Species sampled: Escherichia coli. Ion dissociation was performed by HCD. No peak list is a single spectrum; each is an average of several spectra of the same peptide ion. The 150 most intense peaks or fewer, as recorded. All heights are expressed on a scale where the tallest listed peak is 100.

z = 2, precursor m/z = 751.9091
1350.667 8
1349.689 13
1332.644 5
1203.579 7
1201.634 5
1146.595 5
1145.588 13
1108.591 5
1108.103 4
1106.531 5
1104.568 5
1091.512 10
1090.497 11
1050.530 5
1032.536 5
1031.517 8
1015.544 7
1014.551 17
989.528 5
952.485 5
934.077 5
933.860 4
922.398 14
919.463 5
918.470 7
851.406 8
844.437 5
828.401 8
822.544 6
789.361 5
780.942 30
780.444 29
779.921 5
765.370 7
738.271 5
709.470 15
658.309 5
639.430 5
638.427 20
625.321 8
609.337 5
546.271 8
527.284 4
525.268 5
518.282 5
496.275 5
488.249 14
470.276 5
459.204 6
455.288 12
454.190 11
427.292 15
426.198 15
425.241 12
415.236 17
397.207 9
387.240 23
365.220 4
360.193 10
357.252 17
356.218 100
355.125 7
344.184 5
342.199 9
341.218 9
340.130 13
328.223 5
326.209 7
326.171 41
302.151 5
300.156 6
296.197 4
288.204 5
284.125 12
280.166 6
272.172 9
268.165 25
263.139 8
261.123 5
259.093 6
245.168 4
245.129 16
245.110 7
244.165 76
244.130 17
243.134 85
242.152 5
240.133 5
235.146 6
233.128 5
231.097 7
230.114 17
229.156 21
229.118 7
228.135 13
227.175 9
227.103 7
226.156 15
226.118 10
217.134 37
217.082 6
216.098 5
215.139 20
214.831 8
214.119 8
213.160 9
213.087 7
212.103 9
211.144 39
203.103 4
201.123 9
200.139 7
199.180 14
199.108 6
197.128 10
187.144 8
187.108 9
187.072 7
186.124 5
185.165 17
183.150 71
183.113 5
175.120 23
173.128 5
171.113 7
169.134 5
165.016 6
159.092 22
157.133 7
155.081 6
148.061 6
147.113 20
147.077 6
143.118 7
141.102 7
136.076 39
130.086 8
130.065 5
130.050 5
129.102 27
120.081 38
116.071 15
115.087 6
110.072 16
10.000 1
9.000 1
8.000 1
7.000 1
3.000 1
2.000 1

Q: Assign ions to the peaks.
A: 147.113 is y1 +K, 244.165 is y2 +P, 357.252 is y3 +L, 638.427 is y6 +PAI, 709.470 is y7 +A, 822.544 is y8 +I, 211.144 is b2 +PL, 268.165 is b3 +G, 415.236 is b4 +F, 546.271 is b5 +M, 129.102 is y1-H2O, 130.086 is y1-NH3, 226.156 is y2-H2O, 183.150 is a2, 387.240 is a4, 518.282 is a5, 240.133 is internal-APA, 120.081 is immonium F, 245.168 is y2 M+1, 639.430 is y6 M+1

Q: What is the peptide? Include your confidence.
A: PLGFMC(+31.99)IAPAILPK (85%); alternatively PLGFM(+31.99)CIAPAILPK (15%)
Same sequence; the site is what is uncertain.

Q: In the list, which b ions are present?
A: b2, b3, b4 and b5.

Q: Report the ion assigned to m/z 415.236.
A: That peak, m/z 415.236, is b4: the first 4 residues (PLGF), charge 1+.